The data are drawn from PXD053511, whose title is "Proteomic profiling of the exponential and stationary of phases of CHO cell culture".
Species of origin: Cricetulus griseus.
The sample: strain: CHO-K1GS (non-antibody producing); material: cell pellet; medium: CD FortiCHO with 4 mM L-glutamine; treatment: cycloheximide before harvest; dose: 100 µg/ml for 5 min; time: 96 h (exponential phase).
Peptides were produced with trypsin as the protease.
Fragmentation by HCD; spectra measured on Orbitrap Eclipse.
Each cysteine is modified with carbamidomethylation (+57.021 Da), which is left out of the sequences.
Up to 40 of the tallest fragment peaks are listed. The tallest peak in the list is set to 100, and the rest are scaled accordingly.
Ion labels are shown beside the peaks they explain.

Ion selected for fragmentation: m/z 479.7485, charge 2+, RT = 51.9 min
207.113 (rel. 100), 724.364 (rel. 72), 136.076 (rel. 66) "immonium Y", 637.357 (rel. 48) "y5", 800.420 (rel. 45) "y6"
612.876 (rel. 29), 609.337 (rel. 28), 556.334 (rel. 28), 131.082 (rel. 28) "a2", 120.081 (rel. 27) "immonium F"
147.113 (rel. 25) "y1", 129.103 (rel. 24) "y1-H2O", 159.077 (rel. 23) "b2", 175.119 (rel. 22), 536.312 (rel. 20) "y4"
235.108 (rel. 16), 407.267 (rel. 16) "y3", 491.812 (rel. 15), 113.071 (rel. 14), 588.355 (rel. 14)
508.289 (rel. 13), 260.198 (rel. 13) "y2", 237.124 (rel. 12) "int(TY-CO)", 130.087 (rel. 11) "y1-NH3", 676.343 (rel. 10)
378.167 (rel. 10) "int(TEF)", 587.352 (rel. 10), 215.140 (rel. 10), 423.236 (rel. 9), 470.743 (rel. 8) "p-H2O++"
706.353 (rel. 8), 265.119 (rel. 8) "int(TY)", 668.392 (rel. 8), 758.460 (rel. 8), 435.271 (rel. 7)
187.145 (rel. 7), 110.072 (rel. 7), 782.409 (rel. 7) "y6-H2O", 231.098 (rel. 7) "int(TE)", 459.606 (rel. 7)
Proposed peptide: GTYTEFLK - very high
Modified residues: none
Chemical formula: C45H67N9O14
Calculated mass: 957.4807 Da
Mass error: +1.8 ppm
Intensity explained: 47%
Backbone bonds with an ion: 6 of 7
Observed mass: 957.482 Da
Order not shown by the fragments: G1-T2